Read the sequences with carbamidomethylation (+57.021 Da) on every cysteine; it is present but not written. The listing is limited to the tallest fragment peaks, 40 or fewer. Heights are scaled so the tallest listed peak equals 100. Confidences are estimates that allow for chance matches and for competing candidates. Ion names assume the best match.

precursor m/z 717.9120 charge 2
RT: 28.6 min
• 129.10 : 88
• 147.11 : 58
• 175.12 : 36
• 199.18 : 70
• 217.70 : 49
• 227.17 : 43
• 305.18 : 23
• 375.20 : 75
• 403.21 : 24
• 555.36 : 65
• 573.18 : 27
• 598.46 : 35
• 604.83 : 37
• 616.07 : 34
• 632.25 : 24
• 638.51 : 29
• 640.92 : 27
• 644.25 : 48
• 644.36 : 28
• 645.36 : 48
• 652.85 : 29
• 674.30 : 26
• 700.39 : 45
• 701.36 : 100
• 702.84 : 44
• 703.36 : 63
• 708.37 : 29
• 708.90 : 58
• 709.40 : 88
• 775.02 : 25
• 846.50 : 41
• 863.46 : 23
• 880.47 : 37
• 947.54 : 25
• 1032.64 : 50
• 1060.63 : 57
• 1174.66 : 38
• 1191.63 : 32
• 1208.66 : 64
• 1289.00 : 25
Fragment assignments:
- y1+ +K, 147.11
- y3+ +NN, 375.20
- y8+, 880.47
- y11+ +ATR, 1208.66
- y11++, 604.83
- b2+ +II, 227.17
- b5+ +ATR, 555.36
- b8+ +PGH, 846.50
- b9+ +T, 947.54
- b10+ +I, 1060.63
- b11+ +N, 1174.66
- y1-H2O+, 129.10
- y6-H2O+, 708.37
- y11-NH3+, 1191.63
- y12-NH3++, 652.85
- a2+, 199.18
- prec-H2O++, 708.90
- prec-NH3++, 709.40
Rank 1: IIATRPGHTINNK, very strong
Modified residues: none
Chemical formula: C62H107N21O18
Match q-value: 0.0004
Protein's organism: Segatella baroniae

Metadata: Organism of origin: Segatella baroniae B14. Sample details: strain: B14; material: cells; medium: M2-B. The peptides result from digestion with trypsin. Spectra were acquired by HCD fragmentation; the instrument was Q Exactive HF.